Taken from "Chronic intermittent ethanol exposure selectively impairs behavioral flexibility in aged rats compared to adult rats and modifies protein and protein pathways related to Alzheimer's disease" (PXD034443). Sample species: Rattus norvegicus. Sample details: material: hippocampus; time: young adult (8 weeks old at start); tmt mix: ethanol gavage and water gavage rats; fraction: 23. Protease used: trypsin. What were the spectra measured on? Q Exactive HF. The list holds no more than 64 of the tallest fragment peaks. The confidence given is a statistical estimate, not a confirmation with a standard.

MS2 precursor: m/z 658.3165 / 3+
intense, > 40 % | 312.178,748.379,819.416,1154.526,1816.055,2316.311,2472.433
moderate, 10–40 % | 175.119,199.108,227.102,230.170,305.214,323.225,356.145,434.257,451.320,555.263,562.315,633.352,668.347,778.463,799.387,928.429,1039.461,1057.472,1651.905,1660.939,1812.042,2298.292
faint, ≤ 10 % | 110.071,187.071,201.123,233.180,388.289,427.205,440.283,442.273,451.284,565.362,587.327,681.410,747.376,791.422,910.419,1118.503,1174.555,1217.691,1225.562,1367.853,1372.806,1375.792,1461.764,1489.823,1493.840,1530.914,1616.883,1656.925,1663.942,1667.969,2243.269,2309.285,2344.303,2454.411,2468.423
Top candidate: [+304.2071]-EQADAPEEMLQDHR [99%]
Modifications: a TMTpro tag on the N-terminus; Precursor mass error: -0.2 ppm; Bonds covered: 13 of 13; Residues whose order the peaks leave open: none
Peak labels:
H immonium 110.071
y1 175.119
int. AD 187.071
int. PE-CO 199.108
int. PE 227.102
tag ion 305.214
y2 312.178
int. PEE 356.145
y3 427.205
b1 434.257
y4 555.263
b2 562.315
b3 633.352
y5 668.347
b4 748.379
a5 791.422
y6 799.387
b5 819.416
y7-H2O 910.419
y7 928.429
y8-H2O 1039.461
y8 1057.472
y9 1154.526
b8 1174.555
y10 1225.562